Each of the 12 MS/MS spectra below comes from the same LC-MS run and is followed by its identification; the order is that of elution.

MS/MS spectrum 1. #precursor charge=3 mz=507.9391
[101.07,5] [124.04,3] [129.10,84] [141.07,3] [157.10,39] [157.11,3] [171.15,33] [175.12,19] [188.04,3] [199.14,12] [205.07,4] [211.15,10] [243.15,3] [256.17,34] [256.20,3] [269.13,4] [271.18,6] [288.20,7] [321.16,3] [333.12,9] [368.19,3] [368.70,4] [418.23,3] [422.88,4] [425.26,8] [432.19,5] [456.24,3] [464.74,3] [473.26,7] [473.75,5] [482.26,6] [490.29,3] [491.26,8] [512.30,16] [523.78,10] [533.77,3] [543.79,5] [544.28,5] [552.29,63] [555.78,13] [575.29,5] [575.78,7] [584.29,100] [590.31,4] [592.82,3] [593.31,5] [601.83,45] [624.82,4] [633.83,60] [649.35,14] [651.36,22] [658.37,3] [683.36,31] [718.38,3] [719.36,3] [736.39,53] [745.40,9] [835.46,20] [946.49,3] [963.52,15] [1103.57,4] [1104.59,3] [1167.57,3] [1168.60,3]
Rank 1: GVVVGM[Oxidation]QVSHSHIR
Probability correct: 99%
Alternatives: nothing close
Theoretical neutral mass: 1520.7882 Da
Bonds covered: 12 of 13
Residues the ladder does not order: G1-V2
Fragment annotation: 175.12 -> y1; 288.20 -> y2; 425.26 -> y3; 512.30 -> y4; 649.35 -> y5; 736.39 -> y6; 368.70 -> y6++; 835.46 -> y7; 418.23 -> y7++; 963.52 -> y8; 482.26 -> y8++; 555.78 -> y9++; 1167.57 -> y10; 584.29 -> y10++; 633.83 -> y11++; 422.88 -> y11+++; 683.36 -> y12++; 157.10 -> b2; 256.17 -> b3; 271.18 -> y2-NH3; 718.38 -> y6-H2O; 719.36 -> y6-NH3; 946.49 -> y8-NH3; 473.26 -> y8-H2O++; 473.75 -> y8-NH3++; 523.78 -> y9-CH4SO++; 1103.57 -> y10-CH4SO; 552.29 -> y10-CH4SO++; 575.29 -> y10-H2O++; 575.78 -> y10-NH3++; 601.83 -> y11-CH4SO++; 624.82 -> y11-H2O++; 651.36 -> y12-CH4SO++; 129.10 -> a2; 171.15 -> internal-VV-CO; 199.14 -> internal-VV; 205.07 -> internal-GM[Oxidation]; 333.12 -> internal-GM[Oxidation]Q; 432.19 -> internal-VGM[Oxidation]Q; 101.07 -> imm Q

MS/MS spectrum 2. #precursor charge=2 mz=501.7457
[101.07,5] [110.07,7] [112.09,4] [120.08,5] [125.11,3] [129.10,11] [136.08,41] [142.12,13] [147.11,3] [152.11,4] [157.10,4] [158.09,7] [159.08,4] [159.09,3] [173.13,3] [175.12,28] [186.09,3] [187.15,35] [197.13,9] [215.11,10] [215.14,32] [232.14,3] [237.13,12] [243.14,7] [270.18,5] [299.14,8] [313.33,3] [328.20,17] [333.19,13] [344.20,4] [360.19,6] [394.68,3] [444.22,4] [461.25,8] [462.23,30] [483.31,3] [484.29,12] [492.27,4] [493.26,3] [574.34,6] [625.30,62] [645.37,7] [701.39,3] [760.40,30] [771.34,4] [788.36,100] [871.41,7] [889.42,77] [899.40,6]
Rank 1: ITYYESAR
Probability correct: 90%
Alternatives: nothing close
Theoretical neutral mass: 1001.4818 Da
Bonds covered: 6 of 7
Residues the ladder does not order: S6-A7
Fragment annotation: 175.12 -> y1; 333.19 -> y3; 462.23 -> y4; 625.30 -> y5; 788.36 -> y6; 394.68 -> y6++; 889.42 -> y7; 215.14 -> b2; 158.09 -> y1-NH3; 444.22 -> y4-H2O; 771.34 -> y6-NH3; 871.41 -> y7-H2O; 197.13 -> b2-H2O; 360.19 -> b3-H2O; 187.15 -> a2; 159.08 -> internal-SA; 112.09 -> imm R-NH3; 136.08 -> imm Y
Likely also present: IEDALNATR, 2+, precursor 501.77. Ions: 243.14 -> b2; 461.25 -> y4; 574.34 -> y5; 645.37 -> y6; 760.40 -> y7

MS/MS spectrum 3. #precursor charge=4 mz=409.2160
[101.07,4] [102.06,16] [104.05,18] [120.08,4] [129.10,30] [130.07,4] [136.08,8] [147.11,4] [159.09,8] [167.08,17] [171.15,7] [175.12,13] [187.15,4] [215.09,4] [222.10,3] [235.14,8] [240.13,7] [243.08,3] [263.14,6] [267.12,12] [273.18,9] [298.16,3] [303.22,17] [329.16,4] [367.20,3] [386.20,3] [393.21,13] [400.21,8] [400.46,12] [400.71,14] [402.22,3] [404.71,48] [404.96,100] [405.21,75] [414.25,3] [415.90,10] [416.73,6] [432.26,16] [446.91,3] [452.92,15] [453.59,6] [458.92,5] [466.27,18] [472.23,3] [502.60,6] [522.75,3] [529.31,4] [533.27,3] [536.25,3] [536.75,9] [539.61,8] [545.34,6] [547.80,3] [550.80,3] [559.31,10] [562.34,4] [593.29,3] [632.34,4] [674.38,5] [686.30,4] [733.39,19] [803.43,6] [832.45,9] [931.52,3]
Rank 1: QMEKWKEELEKR
Probability correct: 99%
Alternatives: nothing close
Theoretical neutral mass: 1632.8294 Da
Bonds covered: 11 of 11
Residues the ladder does not order: none
Fragment annotation: 175.12 -> y1; 303.22 -> y2; 432.26 -> y3; 545.34 -> y4; 273.18 -> y4++; 674.38 -> y5; 803.43 -> y6; 402.22 -> y6++; 931.52 -> y7; 466.27 -> y7++; 559.31 -> y8++; 415.90 -> y9+++; 458.92 -> y10+++; 502.60 -> y11+++; 414.25 -> y3-H2O; 393.21 -> y6-H2O++; 550.80 -> y8-NH3++; 243.08 -> b2-NH3; 686.30 -> b5-NH3; 536.25 -> b8-H2O++; 536.75 -> b8-NH3++; 101.07 -> a1; 404.71 -> prec-H2O++++; 404.96 -> prec-NH3++++; 102.06 -> imm E; 104.05 -> imm M; 159.09 -> imm W; 405.21 -> prec-NH3++++ iso1

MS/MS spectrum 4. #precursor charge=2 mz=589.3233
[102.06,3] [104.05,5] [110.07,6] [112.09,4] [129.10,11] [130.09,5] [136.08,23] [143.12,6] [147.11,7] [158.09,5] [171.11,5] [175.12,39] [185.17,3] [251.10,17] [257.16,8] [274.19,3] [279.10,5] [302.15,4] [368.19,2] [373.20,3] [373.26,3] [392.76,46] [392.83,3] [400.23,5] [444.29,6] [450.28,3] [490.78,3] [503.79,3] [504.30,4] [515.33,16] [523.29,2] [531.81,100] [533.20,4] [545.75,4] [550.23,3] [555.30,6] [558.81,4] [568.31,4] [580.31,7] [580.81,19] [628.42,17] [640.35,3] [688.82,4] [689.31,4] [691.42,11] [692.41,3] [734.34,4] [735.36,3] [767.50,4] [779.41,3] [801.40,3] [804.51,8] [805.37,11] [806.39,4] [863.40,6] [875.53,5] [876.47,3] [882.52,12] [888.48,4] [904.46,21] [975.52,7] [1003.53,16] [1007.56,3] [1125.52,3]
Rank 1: DYDRLAAVVR
Probability correct: 99%
Alternatives: nothing close
Theoretical neutral mass: 1176.6251 Da
Bonds covered: 9 of 9
Residues the ladder does not order: none
Fragment annotation: 175.12 -> y1; 274.19 -> y2; 373.26 -> y3; 444.29 -> y4; 515.33 -> y5; 628.42 -> y6; 392.76 -> y7++; 450.28 -> y8++; 531.81 -> y9++; 279.10 -> b2; 550.23 -> b4; 734.34 -> b6; 904.46 -> b8; 1003.53 -> b9; 158.09 -> y1-NH3; 257.16 -> y2-NH3; 767.50 -> y7-NH3; 882.52 -> y8-NH3; 523.29 -> y9-NH3++; 533.20 -> b4-NH3; 251.10 -> a2; 580.31 -> prec-H2O++; 580.81 -> prec-NH3++; 143.12 -> internal-AV-CO; 171.11 -> internal-AV; 112.09 -> imm R-NH3; 136.08 -> imm Y

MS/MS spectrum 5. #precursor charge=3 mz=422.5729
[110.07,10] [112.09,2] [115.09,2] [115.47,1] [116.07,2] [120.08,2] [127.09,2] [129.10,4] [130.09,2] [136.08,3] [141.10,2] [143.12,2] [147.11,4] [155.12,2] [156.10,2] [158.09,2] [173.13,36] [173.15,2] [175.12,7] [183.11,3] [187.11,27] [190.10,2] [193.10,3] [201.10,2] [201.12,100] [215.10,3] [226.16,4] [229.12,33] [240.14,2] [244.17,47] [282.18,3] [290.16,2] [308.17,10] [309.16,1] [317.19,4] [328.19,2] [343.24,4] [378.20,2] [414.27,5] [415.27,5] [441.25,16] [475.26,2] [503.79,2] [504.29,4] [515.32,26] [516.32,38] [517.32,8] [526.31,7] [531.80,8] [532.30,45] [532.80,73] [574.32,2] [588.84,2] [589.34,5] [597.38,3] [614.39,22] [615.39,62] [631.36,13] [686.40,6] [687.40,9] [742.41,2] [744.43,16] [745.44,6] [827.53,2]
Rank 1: DVGLHINSLAAR
Probability correct: 90%
Alternatives: nothing close
Theoretical neutral mass: 1264.6888 Da
Bonds covered: 7 of 11
Residues the ladder does not order: D1-V2, G3-L4, S8-L9
Fragment annotation: 175.12 -> y1; 317.19 -> y3; 517.32 -> y5; 631.36 -> y6; 744.43 -> y7; 441.25 -> y8++; 526.31 -> y10++; 215.10 -> b2; 475.26 -> b9++; 158.09 -> y1-NH3; 187.11 -> a2; 110.07 -> imm H; 112.09 -> imm R-NH3

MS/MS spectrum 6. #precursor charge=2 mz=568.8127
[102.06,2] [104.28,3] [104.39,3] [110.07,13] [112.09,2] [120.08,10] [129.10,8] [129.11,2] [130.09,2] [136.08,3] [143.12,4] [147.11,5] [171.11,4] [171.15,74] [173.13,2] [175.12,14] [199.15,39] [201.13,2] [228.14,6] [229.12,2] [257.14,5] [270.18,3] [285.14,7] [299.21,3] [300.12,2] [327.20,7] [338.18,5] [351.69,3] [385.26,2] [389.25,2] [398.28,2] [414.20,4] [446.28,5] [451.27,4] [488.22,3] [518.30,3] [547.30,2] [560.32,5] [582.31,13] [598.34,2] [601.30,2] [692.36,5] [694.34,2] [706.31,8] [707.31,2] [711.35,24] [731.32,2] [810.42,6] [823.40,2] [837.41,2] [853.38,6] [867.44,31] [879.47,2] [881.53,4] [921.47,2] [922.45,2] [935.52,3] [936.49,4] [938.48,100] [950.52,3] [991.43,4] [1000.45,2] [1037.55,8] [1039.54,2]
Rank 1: VVAGVEMIYR
Probability correct: 99%
Alternatives: nothing close
Theoretical neutral mass: 1135.6060 Da
Bonds covered: 9 of 9
Residues the ladder does not order: none
Fragment annotation: 175.12 -> y1; 338.18 -> y2; 451.27 -> y3; 582.31 -> y4; 711.35 -> y5; 810.42 -> y6; 867.44 -> y7; 938.48 -> y8; 1037.55 -> y9; 199.15 -> b2; 270.18 -> b3; 327.20 -> b4; 171.15 -> a2; 299.21 -> a4; 143.12 -> internal-VA-CO; 171.11 -> internal-VA; 201.13 -> internal-VE-CO; 228.14 -> internal-VAG; 229.12 -> internal-VE; 102.06 -> imm E; 112.09 -> imm R-NH3; 129.11 -> imm R; 136.08 -> imm Y

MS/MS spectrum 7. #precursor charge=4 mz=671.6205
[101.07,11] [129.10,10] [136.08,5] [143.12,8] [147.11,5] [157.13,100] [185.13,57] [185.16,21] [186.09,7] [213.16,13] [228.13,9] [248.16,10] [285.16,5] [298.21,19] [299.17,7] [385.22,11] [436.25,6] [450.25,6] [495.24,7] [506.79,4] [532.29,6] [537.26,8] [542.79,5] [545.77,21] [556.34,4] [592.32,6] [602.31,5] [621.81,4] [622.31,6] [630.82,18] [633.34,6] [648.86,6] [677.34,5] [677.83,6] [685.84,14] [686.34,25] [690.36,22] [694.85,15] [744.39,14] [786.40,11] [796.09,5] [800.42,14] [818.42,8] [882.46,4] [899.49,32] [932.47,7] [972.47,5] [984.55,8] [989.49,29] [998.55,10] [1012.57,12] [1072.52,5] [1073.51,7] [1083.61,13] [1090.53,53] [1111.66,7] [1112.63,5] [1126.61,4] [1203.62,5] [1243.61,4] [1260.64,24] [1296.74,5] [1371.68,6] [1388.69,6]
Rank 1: AIIVDEKTNVLVQGITGNQGTFHTK
Probability correct: 99%
Alternatives: nothing close
Theoretical neutral mass: 2682.4341 Da
Bonds covered: 18 of 24
Residues the ladder does not order: A1-I2, V4-N9
Fragment annotation: 147.11 -> y1; 248.16 -> y2; 385.22 -> y3; 532.29 -> y4; 633.34 -> y5; 690.36 -> y6; 818.42 -> y7; 932.47 -> y8; 989.49 -> y9; 495.24 -> y9++; 1090.53 -> y10; 545.77 -> y10++; 1203.62 -> y11; 602.31 -> y11++; 1260.64 -> y12; 630.82 -> y12++; 1388.69 -> y13; 694.85 -> y13++; 744.39 -> y14++; 796.09 -> y22+++; 185.13 -> b2; 298.21 -> b3; 984.55 -> b9; 1083.61 -> b10; 129.10 -> y1-H2O; 972.47 -> y9-NH3; 1072.52 -> y10-H2O; 1073.51 -> y10-NH3; 537.26 -> y10-NH3++; 1243.61 -> y12-NH3; 621.81 -> y12-H2O++; 622.31 -> y12-NH3++; 1371.68 -> y13-NH3; 685.84 -> y13-H2O++; 686.34 -> y13-NH3++; 157.13 -> a2; 185.16 -> internal-IV-CO; 186.09 -> internal-QG; 213.16 -> internal-IV; 228.13 -> internal-VQ; 285.16 -> internal-VQG; 299.17 -> internal-QGI; 101.07 -> imm Q

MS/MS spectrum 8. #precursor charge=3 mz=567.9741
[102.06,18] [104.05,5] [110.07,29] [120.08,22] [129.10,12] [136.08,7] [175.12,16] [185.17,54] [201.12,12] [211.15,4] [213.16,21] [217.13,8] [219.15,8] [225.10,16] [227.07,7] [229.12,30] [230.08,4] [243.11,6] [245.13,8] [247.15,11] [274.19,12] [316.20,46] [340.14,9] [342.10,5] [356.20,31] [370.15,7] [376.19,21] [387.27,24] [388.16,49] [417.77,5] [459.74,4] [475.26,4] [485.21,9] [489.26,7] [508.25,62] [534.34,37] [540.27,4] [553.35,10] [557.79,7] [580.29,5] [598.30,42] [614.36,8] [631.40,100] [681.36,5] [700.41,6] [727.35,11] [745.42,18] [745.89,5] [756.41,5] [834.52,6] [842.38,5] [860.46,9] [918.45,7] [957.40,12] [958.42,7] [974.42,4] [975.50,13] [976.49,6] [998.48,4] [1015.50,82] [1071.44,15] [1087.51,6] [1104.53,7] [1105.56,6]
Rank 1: LVEVFVPGEKDWQR
Probability correct: 90%
Alternatives: nothing close
Theoretical neutral mass: 1700.8886 Da
Bonds covered: 6 of 13
Residues the ladder does not order: L1-V2, E3-F5, G8-D11, W12-Q13
Fragment annotation: 175.12 -> y1; 489.26 -> y3; 245.13 -> y3++; 918.45 -> y7; 1015.50 -> y8; 508.25 -> y8++; 557.79 -> y9++; 213.16 -> b2; 998.48 -> y8-NH3; 185.17 -> a2; 376.19 -> internal-EVF; 102.06 -> imm E; 120.08 -> imm F

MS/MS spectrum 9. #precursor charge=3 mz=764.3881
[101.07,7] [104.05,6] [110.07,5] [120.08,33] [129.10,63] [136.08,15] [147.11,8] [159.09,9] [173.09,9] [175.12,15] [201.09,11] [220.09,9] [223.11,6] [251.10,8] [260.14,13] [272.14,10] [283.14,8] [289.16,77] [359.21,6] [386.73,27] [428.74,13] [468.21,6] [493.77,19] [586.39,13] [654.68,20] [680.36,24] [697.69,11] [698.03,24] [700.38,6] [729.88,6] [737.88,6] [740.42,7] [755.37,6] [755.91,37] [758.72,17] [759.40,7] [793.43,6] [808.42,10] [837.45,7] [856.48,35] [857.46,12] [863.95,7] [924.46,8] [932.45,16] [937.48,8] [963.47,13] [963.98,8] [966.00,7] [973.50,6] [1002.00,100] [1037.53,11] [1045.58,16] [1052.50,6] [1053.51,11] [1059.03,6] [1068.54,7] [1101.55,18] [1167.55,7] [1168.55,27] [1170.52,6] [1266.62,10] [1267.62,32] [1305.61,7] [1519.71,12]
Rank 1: AEEAFIRDFPEVDVLRDNR
Probability correct: 90%
Alternatives: nothing close
Theoretical neutral mass: 2290.1342 Da
Bonds covered: 8 of 18
Residues the ladder does not order: A1-E2, A4-R7, F9-E11, V12-D13, V14-D17
Fragment annotation: 175.12 -> y1; 289.16 -> y2; 386.73 -> y6++; 493.77 -> y8++; 680.36 -> y11++; 737.88 -> y12++; 654.68 -> y16+++; 697.69 -> y17+++; 201.09 -> b2; 932.45 -> b8; 1305.61 -> b11; 1519.71 -> b13; 1002.00 -> b17++; 1059.03 -> b18++; 272.14 -> y2-NH3; 863.95 -> y14-NH3++; 1037.53 -> y17-NH3++; 1101.55 -> y18-H2O++; 173.09 -> a2; 758.72 -> prec-NH3+++; 120.08 -> imm F; 698.03 -> y17+++ iso1

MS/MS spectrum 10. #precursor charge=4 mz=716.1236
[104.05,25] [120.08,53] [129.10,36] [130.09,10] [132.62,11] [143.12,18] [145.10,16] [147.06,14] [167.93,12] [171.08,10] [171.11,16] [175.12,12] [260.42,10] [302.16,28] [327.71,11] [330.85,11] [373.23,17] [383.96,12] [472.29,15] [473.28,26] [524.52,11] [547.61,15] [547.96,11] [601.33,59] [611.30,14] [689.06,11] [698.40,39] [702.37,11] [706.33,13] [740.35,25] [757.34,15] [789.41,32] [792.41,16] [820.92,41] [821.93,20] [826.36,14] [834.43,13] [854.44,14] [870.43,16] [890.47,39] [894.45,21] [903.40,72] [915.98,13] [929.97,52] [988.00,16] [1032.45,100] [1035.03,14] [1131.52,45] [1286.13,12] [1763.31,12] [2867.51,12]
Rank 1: KIVNETQFHNPFQGFALTSTPSEIR
Probability correct: 90%
Alternatives: nothing close
Theoretical neutral mass: 2860.4508 Da
Bonds covered: 9 of 24
Residues the ladder does not order: K1-Q13, P21-I24
Fragment annotation: 175.12 -> y1; 601.33 -> y5; 702.37 -> y6; 789.41 -> y7; 890.47 -> y8; 792.41 -> b13++; 820.92 -> b14++; 547.61 -> b14+++; 894.45 -> b15++; 929.97 -> b16++; 120.08 -> imm F
Likely also present: IGMVEYESFMAR, 2+, precursor 716.84. Ions: 171.11 -> b2; 302.16 -> b3; 611.30 -> y5; 1032.45 -> y8; 1131.52 -> y9

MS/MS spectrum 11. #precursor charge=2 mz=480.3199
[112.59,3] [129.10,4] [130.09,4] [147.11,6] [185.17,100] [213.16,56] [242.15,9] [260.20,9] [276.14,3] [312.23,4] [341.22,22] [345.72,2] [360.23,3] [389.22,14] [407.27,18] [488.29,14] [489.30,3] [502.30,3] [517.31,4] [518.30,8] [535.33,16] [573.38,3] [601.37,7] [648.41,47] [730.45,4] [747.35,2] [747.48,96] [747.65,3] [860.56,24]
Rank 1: VLVLQFIK
Probability correct: 99%
Alternatives: nothing close
Theoretical neutral mass: 958.6215 Da
Bonds covered: 7 of 7
Residues the ladder does not order: none
Fragment annotation: 147.11 -> y1; 260.20 -> y2; 407.27 -> y3; 535.33 -> y4; 648.41 -> y5; 747.48 -> y6; 860.56 -> y7; 213.16 -> b2; 312.23 -> b3; 129.10 -> y1-H2O; 130.09 -> y1-NH3; 518.30 -> y4-NH3; 730.45 -> y6-NH3; 185.17 -> a2; 242.15 -> internal-LQ; 276.14 -> internal-QF; 341.22 -> internal-VLQ; 389.22 -> internal-LQF; 488.29 -> internal-VLQF; 502.30 -> internal-LQFI

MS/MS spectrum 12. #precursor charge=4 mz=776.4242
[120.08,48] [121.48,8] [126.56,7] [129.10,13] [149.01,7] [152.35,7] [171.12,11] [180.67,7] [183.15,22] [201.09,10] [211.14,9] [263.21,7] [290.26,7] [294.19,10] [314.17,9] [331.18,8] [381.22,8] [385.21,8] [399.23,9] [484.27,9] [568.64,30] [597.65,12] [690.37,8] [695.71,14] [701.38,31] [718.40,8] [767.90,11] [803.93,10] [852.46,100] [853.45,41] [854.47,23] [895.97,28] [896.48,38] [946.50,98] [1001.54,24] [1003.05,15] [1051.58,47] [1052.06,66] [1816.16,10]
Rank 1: LGVDVIEAGFPITSPGDYEAVKTIAREVR
Probability correct: 90%
Alternatives: nothing close
Theoretical neutral mass: 3101.6397 Da
Bonds covered: 10 of 28
Residues the ladder does not order: L1-G2, V3-D4, I6-G9, G16-R29
Fragment annotation: 803.93 -> y14++; 852.46 -> y15++; 568.64 -> y15+++; 895.97 -> y16++; 597.65 -> y16+++; 946.50 -> y17++; 1003.05 -> y18++; 1051.58 -> y19++; 701.38 -> y19+++; 171.12 -> b2; 385.21 -> b4; 484.27 -> b5; 854.47 -> b9; 1001.54 -> b10; 183.15 -> internal-PI-CO; 201.09 -> internal-EA; 211.14 -> internal-PI; 314.17 -> internal-VDV; 399.23 -> internal-PITS; 120.08 -> imm F; 896.48 -> y16++ iso1

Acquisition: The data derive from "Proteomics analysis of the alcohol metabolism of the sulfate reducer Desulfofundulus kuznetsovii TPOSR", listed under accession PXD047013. Sample source (organism): Desulfofundulus sp. TPOSR. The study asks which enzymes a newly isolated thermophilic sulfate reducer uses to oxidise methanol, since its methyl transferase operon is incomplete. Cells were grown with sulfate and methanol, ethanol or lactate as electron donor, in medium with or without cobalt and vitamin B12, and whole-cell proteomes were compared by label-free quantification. The sample: strain: TPOSR (DSM 110707); genome: GCF_011393055.1; material: cells; treatment: lactate (20 mM) as electron donor; time: mid-exponential phase. Proteins were cut into peptides with trypsin. Instrument = Orbitrap Exploris 480; fragmentation = HCD.